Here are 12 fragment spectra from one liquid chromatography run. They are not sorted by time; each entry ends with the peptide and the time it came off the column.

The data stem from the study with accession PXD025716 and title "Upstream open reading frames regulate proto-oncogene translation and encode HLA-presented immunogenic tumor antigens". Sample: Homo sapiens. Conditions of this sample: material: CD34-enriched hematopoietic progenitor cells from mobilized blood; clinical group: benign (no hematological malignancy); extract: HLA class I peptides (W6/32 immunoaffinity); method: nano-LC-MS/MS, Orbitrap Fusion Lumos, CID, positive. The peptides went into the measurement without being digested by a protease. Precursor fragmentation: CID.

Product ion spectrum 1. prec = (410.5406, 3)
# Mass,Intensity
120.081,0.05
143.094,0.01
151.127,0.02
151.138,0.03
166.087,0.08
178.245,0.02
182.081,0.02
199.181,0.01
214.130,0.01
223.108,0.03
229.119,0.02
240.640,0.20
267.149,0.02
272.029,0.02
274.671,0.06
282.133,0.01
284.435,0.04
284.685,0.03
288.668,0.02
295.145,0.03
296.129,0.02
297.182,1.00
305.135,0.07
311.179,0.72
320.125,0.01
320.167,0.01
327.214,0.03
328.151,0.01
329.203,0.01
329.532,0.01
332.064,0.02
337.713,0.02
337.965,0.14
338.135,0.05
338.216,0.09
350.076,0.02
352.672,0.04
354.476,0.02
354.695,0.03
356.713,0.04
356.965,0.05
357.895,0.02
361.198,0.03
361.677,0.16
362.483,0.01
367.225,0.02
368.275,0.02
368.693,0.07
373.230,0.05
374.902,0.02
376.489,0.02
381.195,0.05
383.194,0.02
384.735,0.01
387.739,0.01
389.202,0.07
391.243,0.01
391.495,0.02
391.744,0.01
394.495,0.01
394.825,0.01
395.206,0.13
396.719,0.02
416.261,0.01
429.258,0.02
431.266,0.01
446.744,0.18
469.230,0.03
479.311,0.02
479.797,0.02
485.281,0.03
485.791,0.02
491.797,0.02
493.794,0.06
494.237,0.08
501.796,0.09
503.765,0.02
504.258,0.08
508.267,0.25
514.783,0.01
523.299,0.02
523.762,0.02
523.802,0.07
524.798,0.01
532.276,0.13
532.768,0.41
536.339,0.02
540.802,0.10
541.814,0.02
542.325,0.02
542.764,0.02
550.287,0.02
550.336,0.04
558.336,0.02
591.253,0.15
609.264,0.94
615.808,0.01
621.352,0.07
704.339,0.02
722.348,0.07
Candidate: GRFFLDRDGF
Assignment confidence: highly likely, 85%
Also possible: GRFFIDRDGF - less likely, 10%
Peak annotations (top candidate): {"120.081": "imm F", "166.087": "y1", "214.130": "b2", "223.108": "y2", "229.119": "int. LD", "267.149": "int. FF-CO", "295.145": "int. FF", "296.129": "y5-H2O^2", "305.135": "y5^2", "311.179": "b5^2", "320.125": "y3-H2O", "338.135": "y3", "352.672": "y6-H2O^2", "361.198": "b3", "361.677": "y6^2", "368.693": "b6^2", "446.744": "b7^2", "494.237": "y4", "504.258": "b8^2", "508.267": "b4", "523.762": "b9-H2O^2", "532.768": "b9^2", "591.253": "y5-H2O", "609.264": "y5", "621.352": "b5", "704.339": "y6-H2O", "722.348": "y6"}
Eluted at 54.6 min

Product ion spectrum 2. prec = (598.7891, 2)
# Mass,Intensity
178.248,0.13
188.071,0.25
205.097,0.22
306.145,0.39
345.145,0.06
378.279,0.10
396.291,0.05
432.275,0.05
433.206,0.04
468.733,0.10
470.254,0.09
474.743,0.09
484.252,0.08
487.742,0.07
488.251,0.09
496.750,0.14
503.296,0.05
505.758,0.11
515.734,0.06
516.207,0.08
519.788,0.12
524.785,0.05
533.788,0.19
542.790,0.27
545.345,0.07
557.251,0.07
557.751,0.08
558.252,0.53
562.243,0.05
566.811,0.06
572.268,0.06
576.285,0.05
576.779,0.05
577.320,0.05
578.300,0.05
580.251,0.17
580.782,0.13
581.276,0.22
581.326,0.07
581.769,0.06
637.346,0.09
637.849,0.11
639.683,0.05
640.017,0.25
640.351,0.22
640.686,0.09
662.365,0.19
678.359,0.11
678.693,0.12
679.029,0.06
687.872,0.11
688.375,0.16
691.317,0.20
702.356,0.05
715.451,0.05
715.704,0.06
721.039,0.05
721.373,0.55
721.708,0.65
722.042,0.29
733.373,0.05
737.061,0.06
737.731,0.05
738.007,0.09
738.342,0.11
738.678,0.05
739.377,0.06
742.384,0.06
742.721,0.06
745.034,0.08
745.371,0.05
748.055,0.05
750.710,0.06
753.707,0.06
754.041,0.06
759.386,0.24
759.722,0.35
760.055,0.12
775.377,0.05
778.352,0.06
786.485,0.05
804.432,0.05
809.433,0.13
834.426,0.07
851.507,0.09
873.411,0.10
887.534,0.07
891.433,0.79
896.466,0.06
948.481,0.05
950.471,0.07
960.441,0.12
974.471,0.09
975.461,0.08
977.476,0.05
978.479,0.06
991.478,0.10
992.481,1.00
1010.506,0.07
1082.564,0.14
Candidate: GENSFRSLTW
Assignment confidence: almost certain, 99%
Peak annotations: {"205.097": "y1", "306.145": "y2", "487.742": "b9-H2O^2", "488.251": "y4-H2O", "496.750": "b9^2", "505.758": "y8^2", "662.365": "y5", "691.317": "b6", "778.352": "b7", "809.433": "y6", "891.433": "b8", "896.466": "y7", "974.471": "b9-H2O", "975.461": "b9-NH3", "992.481": "b9", "1010.506": "y8"}
Eluted at 55.4 min

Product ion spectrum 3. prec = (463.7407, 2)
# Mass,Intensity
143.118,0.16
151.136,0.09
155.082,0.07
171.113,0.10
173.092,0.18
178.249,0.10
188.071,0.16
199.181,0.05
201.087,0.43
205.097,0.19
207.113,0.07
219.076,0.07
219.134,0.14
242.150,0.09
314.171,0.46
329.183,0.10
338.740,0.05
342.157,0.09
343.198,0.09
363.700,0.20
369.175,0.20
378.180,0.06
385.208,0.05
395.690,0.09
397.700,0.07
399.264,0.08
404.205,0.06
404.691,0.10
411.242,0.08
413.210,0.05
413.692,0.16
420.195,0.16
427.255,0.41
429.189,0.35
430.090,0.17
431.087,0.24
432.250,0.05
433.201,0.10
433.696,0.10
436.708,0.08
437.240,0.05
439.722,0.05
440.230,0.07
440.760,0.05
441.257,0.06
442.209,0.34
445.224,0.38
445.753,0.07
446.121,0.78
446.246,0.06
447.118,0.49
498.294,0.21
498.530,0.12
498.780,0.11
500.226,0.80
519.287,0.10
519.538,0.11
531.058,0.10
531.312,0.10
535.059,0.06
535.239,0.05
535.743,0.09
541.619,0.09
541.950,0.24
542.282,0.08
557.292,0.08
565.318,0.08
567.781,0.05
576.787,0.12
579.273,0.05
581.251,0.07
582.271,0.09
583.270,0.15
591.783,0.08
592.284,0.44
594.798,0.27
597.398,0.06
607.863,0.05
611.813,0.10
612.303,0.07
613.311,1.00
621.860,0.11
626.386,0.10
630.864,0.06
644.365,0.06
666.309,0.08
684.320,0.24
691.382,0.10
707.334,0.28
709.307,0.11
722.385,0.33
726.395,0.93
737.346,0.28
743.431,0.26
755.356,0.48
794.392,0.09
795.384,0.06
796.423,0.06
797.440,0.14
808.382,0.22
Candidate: AEIIASHW
Assignment confidence: almost certain, 99%
Peak annotations: {"173.092": "a2", "201.087": "b2", "205.097": "y1", "314.171": "b3", "342.157": "y2", "363.700": "y6^2", "427.255": "b4", "429.189": "y3", "498.294": "b5", "500.226": "y4", "613.311": "y5", "722.385": "b7", "726.395": "y6"}
Eluted at 45.8 min

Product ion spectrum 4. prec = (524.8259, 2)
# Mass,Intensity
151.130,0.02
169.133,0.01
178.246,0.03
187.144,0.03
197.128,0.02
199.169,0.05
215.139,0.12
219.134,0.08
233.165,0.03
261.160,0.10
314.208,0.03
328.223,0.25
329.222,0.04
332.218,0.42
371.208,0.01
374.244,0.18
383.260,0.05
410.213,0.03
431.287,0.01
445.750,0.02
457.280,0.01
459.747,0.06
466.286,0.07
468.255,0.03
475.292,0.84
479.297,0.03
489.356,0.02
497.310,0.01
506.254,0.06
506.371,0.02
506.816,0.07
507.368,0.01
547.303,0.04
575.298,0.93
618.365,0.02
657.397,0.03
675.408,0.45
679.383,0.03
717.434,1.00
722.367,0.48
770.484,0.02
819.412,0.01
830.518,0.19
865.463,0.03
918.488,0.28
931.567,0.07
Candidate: FLIPFVITV
Assignment confidence: almost certain, 99%
Peak annotations: {"187.144": "int. IT-CO", "197.128": "int. IT-H2O", "215.139": "int. IT", "219.134": "y2", "233.165": "a2", "261.160": "b2", "314.208": "y3-H2O", "332.218": "y3", "374.244": "b3", "431.287": "y4", "457.280": "int. IPFV", "618.365": "b5", "657.397": "y6-H2O", "675.408": "y6", "717.434": "b6", "770.484": "y7-H2O", "830.518": "b7", "931.567": "b8"}
Eluted at 106.7 min

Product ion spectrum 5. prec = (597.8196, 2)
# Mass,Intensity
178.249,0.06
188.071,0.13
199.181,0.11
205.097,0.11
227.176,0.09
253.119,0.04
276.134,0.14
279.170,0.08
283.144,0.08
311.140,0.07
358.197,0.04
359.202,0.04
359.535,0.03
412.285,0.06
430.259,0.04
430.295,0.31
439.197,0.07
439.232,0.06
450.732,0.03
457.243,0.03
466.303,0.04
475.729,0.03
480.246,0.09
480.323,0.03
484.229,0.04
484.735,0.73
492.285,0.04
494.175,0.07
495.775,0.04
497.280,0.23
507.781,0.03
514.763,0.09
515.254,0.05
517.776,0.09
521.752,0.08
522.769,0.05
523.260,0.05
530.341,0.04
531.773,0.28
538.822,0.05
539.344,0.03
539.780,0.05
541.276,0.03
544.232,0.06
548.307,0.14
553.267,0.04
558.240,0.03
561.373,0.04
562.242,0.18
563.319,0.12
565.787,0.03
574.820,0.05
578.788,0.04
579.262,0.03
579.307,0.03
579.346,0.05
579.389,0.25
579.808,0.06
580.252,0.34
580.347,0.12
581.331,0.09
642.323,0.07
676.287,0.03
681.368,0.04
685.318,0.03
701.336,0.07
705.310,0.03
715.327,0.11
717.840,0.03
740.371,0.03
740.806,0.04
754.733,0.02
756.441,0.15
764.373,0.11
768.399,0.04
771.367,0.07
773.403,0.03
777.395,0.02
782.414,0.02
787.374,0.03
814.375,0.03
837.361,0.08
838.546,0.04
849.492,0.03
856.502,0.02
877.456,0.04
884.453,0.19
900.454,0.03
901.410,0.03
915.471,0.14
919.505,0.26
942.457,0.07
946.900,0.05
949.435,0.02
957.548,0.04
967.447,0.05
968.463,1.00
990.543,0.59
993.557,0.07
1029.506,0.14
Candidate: ILPREFYAW
Assignment confidence: almost certain, 99%
Peak annotations: {"199.181": "a2", "205.097": "y1", "227.176": "b2", "276.134": "y2", "439.197": "y3", "475.729": "y7-H2O^2", "484.735": "y7^2", "495.775": "b8^2", "541.276": "y8^2", "756.441": "b6", "764.373": "int. PREFYA", "919.505": "b7", "968.463": "y7", "990.543": "b8"}
Eluted at 69.4 min

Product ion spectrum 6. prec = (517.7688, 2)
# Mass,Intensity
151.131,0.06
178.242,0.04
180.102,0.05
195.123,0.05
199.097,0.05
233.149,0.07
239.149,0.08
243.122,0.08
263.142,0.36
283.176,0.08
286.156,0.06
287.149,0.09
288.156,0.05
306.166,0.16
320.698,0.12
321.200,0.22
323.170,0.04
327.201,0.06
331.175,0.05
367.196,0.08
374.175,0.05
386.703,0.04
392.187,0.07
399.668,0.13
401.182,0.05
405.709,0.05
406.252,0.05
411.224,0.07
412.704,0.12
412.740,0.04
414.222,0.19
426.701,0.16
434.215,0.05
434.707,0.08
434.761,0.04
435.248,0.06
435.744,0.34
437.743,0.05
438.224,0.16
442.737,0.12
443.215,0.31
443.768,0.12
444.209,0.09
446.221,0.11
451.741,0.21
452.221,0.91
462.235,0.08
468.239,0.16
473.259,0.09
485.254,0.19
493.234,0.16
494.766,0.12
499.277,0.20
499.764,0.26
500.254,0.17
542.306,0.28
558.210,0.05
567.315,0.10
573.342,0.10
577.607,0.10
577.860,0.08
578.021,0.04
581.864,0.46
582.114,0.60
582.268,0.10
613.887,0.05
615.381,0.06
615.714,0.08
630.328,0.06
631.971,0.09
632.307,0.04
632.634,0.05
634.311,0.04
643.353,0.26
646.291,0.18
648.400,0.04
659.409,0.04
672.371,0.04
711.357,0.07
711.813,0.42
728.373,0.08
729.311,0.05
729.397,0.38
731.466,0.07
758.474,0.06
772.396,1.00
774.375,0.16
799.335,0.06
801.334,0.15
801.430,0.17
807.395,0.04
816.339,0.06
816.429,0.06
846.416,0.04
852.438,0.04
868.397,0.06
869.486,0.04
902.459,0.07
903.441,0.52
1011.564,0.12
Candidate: ARSNLTEML
Assignment confidence: almost certain, 99%
Peak annotations: {"263.142": "y2", "374.175": "y3-H2O", "386.703": "b7^2", "392.187": "y3", "443.215": "b8-H2O^2", "452.221": "b8^2", "493.234": "y4", "542.306": "b5", "643.353": "b6", "772.396": "b7", "807.395": "y7", "903.441": "b8"}
Eluted at 44.0 min

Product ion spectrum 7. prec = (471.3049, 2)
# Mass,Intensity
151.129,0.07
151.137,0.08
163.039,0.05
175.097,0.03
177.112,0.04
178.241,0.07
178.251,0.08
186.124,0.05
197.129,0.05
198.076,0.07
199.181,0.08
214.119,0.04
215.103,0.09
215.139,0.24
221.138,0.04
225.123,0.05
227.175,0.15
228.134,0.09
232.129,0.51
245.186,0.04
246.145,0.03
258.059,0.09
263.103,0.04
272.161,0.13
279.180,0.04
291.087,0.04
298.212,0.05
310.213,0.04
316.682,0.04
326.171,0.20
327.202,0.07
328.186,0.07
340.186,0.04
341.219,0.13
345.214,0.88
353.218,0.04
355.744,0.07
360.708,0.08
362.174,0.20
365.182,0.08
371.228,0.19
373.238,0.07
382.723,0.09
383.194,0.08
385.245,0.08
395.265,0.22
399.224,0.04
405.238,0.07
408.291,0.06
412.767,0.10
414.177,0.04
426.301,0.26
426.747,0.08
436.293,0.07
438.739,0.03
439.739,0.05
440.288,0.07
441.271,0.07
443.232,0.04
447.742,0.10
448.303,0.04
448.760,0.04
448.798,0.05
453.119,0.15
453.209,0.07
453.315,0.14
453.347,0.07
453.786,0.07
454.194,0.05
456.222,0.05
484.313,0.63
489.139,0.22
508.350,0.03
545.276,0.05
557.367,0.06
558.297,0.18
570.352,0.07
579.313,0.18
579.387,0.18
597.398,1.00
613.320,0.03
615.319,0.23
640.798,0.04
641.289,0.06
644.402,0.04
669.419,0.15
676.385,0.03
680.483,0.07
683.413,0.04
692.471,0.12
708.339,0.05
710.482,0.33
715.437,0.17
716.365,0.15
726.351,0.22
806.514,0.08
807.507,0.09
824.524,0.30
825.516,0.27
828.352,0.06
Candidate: ILASVILNV
Assignment confidence: almost certain, 99%
Peak annotations: {"199.181": "a2", "214.119": "y2-H2O", "215.103": "y2-NH3", "227.175": "b2", "228.134": "int. LN", "232.129": "y2", "272.161": "int. LAS", "298.212": "b3", "327.202": "y3-H2O", "328.186": "y3-NH3", "341.219": "int. ILN", "345.214": "y3", "371.228": "int. LASV", "385.245": "b4", "440.288": "y4-H2O", "441.271": "y4-NH3", "484.313": "b5", "557.367": "y5", "579.387": "b6-H2O", "597.398": "b6", "644.402": "y6", "692.471": "b7-H2O", "710.482": "b7", "715.437": "y7", "806.514": "b8-H2O", "824.524": "b8"}
Eluted at 82.9 min

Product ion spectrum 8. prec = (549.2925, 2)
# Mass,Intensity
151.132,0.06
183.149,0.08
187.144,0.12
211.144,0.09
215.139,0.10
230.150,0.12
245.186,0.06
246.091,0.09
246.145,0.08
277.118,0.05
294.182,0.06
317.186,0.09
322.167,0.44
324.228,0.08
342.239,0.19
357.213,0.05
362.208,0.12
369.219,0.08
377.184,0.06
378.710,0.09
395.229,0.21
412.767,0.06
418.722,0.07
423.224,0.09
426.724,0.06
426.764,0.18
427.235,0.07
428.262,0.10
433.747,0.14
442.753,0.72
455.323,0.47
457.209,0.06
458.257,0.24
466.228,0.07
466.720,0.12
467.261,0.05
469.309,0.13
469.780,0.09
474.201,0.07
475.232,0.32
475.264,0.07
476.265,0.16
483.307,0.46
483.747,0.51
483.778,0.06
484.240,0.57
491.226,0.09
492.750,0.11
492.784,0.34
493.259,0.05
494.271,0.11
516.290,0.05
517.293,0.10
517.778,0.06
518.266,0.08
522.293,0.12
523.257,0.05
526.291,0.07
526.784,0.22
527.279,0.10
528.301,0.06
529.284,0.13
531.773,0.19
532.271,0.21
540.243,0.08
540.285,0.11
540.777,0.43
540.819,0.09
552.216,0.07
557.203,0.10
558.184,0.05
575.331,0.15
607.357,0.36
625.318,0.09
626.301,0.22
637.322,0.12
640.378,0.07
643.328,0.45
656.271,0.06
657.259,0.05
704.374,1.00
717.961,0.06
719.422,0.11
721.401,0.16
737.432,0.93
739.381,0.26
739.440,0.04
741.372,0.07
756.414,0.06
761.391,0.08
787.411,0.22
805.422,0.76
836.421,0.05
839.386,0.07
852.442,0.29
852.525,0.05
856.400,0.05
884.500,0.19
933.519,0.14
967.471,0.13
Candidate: KLDHINMNL
Assignment confidence: highly likely, 95%
Peak annotations: {"246.145": "y2", "357.213": "b3", "377.184": "y3", "426.724": "b7^2", "474.201": "y4-NH3", "475.232": "b8-NH3^2", "476.265": "b4-H2O", "483.747": "b8^2", "491.226": "y4", "494.271": "b4", "540.285": "parent-H2O^2", "540.777": "parent-NH3^2", "607.357": "b5", "704.374": "b6-NH3", "721.401": "b6", "741.372": "y6", "852.442": "b7", "856.400": "y7"}
Another precursor seems to contribute: TRGIFETKF/2 at m/z 549.80, with y2 294.182, y3 395.229, b4 428.262, b5 575.331, b7 805.422, b8 933.519
Eluted at 40.7 min

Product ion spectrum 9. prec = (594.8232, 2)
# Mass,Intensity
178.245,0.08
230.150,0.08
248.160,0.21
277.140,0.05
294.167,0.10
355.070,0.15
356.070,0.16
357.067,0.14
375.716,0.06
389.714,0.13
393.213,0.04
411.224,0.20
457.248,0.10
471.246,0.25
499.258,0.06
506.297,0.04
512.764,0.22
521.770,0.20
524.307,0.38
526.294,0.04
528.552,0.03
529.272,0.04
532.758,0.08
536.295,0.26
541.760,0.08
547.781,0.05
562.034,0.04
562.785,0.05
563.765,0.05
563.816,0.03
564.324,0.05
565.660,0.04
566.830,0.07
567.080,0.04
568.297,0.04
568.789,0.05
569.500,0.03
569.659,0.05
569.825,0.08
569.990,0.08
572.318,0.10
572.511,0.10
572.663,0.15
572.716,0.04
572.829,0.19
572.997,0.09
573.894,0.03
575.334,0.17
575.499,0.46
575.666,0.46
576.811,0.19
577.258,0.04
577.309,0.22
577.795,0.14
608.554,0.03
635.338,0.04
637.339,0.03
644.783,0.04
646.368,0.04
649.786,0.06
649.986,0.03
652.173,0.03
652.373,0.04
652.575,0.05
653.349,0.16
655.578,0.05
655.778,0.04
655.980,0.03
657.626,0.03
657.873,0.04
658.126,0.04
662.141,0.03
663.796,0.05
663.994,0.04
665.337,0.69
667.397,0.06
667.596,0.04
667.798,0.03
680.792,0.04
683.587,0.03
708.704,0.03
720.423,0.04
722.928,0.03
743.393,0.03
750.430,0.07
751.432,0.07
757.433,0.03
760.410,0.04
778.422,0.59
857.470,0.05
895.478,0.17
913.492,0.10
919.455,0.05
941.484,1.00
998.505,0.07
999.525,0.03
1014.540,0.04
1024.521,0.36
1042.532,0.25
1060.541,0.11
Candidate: HRLEELYTK
Assignment confidence: almost certain, 99%
Peak annotations: {"230.150": "y2-H2O", "248.160": "y2", "277.140": "b2-NH3", "294.167": "b2", "389.714": "b6^2", "393.213": "y3-H2O", "411.224": "y3", "471.246": "b7^2", "506.297": "y4-H2O", "512.764": "b8-H2O^2", "521.770": "b8^2", "524.307": "y4", "526.294": "y8^2", "536.295": "b4", "635.338": "y5-H2O", "637.339": "a5", "653.349": "y5", "665.337": "b5", "750.430": "a6", "760.410": "b6-H2O", "778.422": "b6", "895.478": "y7", "913.492": "a7", "941.484": "b7", "1014.540": "a8", "1024.521": "b8-H2O", "1042.532": "b8"}
Eluted at 22.5 min

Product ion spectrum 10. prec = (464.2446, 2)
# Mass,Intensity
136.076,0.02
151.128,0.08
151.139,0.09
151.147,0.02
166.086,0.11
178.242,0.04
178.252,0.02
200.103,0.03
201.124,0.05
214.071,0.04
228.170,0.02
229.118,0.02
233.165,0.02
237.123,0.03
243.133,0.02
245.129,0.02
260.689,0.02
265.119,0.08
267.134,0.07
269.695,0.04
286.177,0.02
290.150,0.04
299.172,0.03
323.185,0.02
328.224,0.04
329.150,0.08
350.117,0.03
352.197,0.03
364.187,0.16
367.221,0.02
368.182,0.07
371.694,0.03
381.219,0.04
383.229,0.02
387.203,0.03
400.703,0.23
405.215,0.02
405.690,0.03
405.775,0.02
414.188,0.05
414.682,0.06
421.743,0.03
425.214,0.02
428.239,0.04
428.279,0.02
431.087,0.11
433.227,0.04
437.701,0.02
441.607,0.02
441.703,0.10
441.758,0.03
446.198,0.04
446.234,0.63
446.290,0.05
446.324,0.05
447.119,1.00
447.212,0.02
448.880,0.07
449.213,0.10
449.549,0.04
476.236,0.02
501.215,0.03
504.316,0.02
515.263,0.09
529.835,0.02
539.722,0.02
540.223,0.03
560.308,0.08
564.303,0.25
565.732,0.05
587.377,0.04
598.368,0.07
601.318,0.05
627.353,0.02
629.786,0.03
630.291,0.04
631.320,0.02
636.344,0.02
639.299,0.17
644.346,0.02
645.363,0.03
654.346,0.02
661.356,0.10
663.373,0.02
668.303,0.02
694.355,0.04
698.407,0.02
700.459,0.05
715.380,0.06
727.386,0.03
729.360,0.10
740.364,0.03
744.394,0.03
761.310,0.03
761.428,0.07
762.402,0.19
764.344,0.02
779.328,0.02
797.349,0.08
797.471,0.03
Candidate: TYVPVTTF
Assignment confidence: almost certain, 99%
Peak annotations: {"136.076": "imm Y", "166.086": "y1", "237.123": "a2", "265.119": "b2", "267.134": "y2", "364.187": "b3", "368.182": "y3", "560.308": "b5", "564.303": "y5", "645.363": "y6-H2O", "661.356": "b6", "663.373": "y6", "744.394": "b7-H2O", "762.402": "b7"}
Eluted at 64.2 min

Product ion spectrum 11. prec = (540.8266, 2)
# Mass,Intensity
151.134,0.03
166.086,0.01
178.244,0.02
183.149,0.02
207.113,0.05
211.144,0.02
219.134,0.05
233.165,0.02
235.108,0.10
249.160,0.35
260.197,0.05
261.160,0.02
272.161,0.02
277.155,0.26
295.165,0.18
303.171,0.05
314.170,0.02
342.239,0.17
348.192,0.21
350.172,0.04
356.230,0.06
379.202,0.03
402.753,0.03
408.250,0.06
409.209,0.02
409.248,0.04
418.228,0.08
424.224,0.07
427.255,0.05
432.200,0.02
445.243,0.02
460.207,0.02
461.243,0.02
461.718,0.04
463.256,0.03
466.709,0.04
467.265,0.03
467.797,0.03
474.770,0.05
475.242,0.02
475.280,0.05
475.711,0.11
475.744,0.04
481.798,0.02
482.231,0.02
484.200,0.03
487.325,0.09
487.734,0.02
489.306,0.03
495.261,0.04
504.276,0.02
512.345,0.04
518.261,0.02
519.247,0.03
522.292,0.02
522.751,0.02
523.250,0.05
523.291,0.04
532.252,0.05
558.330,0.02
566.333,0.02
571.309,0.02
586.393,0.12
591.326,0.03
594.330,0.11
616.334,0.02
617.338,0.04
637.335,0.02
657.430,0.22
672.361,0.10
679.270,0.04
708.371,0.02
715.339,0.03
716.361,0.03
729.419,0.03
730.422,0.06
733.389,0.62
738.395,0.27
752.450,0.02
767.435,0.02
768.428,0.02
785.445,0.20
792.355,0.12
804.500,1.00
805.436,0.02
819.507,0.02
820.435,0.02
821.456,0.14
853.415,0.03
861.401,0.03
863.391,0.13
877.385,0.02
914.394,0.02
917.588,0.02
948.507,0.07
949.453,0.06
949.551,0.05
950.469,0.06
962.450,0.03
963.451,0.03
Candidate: YLFAVNIKL
Assignment confidence: almost certain, 99%
Peak annotations: {"249.160": "a2", "260.197": "y2", "277.155": "b2", "356.230": "int. NIK", "402.753": "y7^2", "424.224": "b3", "467.265": "a4", "475.280": "b8^2", "487.325": "y4", "495.261": "b4", "566.333": "a5", "586.393": "y5", "594.330": "b5", "657.430": "y6", "708.371": "b6", "804.500": "y7", "821.456": "b7", "917.588": "y8", "949.551": "b8"}
Eluted at 78.2 min

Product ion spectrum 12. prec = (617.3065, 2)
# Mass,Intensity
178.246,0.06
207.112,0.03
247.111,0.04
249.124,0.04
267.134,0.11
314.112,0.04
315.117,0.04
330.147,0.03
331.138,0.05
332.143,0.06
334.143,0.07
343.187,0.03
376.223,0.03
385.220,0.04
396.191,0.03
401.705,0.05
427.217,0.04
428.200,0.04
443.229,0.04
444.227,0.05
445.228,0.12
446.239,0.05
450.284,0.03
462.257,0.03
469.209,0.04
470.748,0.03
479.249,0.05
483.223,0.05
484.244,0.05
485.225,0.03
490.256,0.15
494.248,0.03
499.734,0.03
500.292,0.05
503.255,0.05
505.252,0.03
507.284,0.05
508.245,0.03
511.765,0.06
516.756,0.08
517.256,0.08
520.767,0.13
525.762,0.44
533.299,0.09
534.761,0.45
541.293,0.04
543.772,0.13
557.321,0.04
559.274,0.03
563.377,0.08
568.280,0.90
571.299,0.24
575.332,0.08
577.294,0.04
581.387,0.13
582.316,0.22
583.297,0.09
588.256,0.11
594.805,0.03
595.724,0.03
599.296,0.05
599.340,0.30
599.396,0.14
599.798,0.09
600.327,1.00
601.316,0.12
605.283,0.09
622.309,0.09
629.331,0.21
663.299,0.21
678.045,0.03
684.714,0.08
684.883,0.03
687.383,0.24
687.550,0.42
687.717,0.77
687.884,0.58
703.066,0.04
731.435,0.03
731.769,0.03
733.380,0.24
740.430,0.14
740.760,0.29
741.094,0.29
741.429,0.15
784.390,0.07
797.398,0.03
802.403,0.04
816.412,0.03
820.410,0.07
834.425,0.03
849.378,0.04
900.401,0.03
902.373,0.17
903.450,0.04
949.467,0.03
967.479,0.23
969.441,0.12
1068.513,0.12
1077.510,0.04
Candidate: RWFDKSFTF
Assignment confidence: almost certain, 99%
Peak annotations: {"249.124": "y2-H2O", "267.134": "y2", "343.187": "b2", "396.191": "y3-H2O", "401.705": "b6-H2O^2", "462.257": "a3", "483.223": "y4-H2O", "484.244": "b7^2", "490.256": "b3", "525.762": "b8-H2O^2", "534.761": "b8^2", "588.256": "b4-NH3", "605.283": "b4", "629.331": "y5", "733.380": "b5", "802.403": "b6-H2O", "820.410": "b6", "949.467": "b7-H2O", "967.479": "b7", "1077.510": "y8"}
Eluted at 62.0 min